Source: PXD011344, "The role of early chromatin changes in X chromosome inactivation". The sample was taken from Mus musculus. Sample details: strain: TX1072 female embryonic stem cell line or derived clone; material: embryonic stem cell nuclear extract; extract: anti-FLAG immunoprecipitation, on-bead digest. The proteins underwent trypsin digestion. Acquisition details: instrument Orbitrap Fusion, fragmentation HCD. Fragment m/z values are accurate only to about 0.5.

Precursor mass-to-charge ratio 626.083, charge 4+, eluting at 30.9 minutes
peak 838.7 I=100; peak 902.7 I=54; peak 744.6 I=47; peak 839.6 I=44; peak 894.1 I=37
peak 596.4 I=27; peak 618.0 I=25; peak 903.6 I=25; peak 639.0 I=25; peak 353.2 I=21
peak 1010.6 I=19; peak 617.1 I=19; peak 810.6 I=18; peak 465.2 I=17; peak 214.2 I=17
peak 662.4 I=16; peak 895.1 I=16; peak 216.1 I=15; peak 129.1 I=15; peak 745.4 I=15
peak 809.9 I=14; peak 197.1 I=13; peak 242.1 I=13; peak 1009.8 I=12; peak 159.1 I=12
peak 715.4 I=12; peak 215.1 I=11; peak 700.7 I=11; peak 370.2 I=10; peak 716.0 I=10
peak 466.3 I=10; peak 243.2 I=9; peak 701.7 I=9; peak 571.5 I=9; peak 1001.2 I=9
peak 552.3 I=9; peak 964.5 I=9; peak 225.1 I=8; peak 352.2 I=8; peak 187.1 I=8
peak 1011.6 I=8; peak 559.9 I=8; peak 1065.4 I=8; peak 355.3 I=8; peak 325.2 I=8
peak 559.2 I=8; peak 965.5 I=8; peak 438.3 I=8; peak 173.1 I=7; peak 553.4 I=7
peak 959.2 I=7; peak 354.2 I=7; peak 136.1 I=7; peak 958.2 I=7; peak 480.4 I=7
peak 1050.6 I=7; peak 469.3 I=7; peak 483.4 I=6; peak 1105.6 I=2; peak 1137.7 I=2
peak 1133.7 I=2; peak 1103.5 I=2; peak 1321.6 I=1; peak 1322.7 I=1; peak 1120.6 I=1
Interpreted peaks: y(3) +HAK (355.3), y(5) +SE (571.5), y(12)²⁺ (700.7), y(13)²⁺ +S (744.6), y(14)²⁺ +M (809.9), y(15)²⁺ +G (838.7), y(16)²⁺ +Q (902.7), b(2) +QL (242.1), b(4) +GA (370.2), b(5) +I (483.4), b(19)²⁺ (1009.8), y(1)-H2O (129.1), b(2)-NH3 (225.1), b(4)-H2O (352.2), b(4)-NH3 (353.2), b(5)-H2O (465.2), b(6)-H2O (552.3), a(2) (214.2), b(4)-NH3 M+1 (354.2)
Rank 1: QLGAISQQGMSVQLRVPHSEHAK (very high)
Modified residues: none
Theoretical neutral mass: 2500.2969 Da
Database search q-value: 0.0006
Observed mass: 2500.303 Da
Order taken from the database: Q1-L2, G3-A4, S6-Q7, V12-H18, H21-K23